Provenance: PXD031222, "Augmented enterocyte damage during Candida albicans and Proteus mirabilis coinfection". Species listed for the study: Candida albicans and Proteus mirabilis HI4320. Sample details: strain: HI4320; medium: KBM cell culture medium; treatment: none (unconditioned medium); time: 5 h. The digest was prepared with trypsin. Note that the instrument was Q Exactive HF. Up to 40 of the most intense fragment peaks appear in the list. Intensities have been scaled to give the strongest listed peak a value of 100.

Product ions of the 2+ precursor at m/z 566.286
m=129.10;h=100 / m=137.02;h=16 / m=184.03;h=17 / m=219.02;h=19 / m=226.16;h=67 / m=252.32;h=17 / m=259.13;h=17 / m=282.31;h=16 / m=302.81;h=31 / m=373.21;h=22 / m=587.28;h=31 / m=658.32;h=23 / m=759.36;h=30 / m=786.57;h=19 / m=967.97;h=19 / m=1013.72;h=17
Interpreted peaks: y3+ +PKE at 373.21, b5+ at 587.28, b6+ +A at 658.32, b7+ +T at 759.36, y2-NH3+ at 259.13
Possible identities:
1. SRVEN(+0.98)ATPKE 0.70
Observed mass: 1130.557 Da